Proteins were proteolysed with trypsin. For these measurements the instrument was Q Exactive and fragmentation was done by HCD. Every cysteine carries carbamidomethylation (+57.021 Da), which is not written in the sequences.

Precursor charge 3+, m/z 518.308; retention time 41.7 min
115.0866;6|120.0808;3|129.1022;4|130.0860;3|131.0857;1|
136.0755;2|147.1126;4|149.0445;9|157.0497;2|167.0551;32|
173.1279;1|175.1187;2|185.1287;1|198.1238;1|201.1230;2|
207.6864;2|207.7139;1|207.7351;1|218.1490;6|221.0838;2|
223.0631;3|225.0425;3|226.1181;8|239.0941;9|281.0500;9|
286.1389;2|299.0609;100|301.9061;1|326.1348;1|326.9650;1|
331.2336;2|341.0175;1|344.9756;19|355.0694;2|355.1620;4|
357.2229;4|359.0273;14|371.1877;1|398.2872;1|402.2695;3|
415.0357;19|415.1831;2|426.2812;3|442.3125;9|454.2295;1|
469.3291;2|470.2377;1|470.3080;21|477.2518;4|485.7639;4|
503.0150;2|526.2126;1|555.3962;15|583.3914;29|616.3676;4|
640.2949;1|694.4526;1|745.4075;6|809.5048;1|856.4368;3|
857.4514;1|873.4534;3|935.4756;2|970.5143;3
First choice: RVTILPQEVDALAK [0.99]
Chemical formula: C69H121N19O21; Calculated monoisotopic mass: 1551.8984 Da; Bonds covered: 10 of 13; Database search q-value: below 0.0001; Measured neutral mass: 1551.902 Da; Residues the ladder does not order: R1-T3, V9-D10
Assignments: 147.1126 is y1 +K, 218.1490 is y2 +A, 331.2336 is y3 +L, 402.2695 is y4 +A, 616.3676 is y6 +VD, 745.4075 is y7 +E, 873.4534 is y8 +Q, 970.5143 is y9 +P, 485.7639 is y9++, 357.2229 is b3 +RVT, 470.3080 is b4 +I, 583.3914 is b5 +L, 129.1022 is y1-H2O, 130.0860 is y1-NH3, 201.1230 is y2-NH3, 856.4368 is y8-NH3, 477.2518 is y9-NH3++, 120.0808 is b2-NH3++, 442.3125 is a4, 555.3962 is a5, 286.1389 is VDA internal, 355.1620 is PQE internal, 415.1831 is EVDA internal, 454.2295 is PQEV internal, 640.2949 is PQEVDA internal